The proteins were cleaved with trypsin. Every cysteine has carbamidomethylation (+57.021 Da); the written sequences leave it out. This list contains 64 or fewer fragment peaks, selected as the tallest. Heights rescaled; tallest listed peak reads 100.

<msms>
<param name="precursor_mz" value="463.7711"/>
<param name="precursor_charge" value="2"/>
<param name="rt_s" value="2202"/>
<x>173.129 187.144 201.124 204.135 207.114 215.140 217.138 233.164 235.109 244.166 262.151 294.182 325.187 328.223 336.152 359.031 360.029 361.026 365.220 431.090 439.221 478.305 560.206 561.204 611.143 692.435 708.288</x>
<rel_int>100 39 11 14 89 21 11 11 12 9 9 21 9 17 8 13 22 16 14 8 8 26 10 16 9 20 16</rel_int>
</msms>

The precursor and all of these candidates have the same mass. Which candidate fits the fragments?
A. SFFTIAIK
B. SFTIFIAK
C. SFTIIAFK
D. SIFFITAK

(C)
The b and y ion matches total 2 for A, 4 for B, 6 for C and 1 for D.

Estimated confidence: secure, 99%
Peaks accounted for: {"y(2)": 294.18, "y(3)": 365.22, "y(4)": 478.31, "y(6)": 692.44, "b(2)": 235.11, "b(3)": 336.15, "a(2)": 207.11, "internal-TII": 328.22}